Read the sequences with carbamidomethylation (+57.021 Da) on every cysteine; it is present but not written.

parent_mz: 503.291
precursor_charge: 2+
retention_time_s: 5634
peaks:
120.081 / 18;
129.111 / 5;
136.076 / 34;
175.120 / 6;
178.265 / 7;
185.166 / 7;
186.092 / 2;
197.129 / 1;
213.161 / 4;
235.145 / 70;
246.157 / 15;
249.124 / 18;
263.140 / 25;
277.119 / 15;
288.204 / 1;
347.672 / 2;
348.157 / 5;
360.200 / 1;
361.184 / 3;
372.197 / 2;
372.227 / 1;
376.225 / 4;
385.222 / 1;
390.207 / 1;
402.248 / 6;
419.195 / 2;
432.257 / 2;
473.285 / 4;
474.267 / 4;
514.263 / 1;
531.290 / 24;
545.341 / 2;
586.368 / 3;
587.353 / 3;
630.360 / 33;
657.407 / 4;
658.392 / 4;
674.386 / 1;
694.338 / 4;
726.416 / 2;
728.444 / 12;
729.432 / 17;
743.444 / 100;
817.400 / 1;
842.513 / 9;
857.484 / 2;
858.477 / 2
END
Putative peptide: YVLVENLR [confident, 99%]
Modified residues: none
Formula: C46H76N12O13
Calculated mass: 1004.5655 Da
Share of listed intensity explained: 67%
Source protein: Beta-1,2-glucan production associated transmembrane protein (ndvB, Q2K345)
Protein positions: 164-171
Taxon: Rhizobium etli
Observed mass: 1004.567 Da
Matched peaks:
| m/z | ion |
|---|---|
| 136.076 | imm(Y) |
| 175.120 | y1 |
| 185.166 | int VL-CO |
| 213.161 | int VL |
| 235.145 | a2 |
| 263.140 | b2 |
| 288.204 | y2 |
| 372.227 | y6++ |
| 376.225 | b3 |
| 385.222 | y3-NH3 |
| 402.248 | y3 |
| 514.263 | y4-NH3 |
| 531.290 | y4 |
| 630.360 | y5 |
| 726.416 | y6-NH3 |
| 743.444 | y6 |
| 842.513 | y7 |

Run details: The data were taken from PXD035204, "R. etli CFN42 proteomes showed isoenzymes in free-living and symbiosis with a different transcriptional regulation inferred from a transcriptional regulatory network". Sample: Rhizobium etli CFN 42. Conditions of this sample: strain: CFN42; material: bacteroids from root nodules; setting: symbiosis with Phaseolus vulgaris; time: 18 days post-inoculation. The protease here was trypsin. Fragment spectra were generated by HCD and measured on LTQ.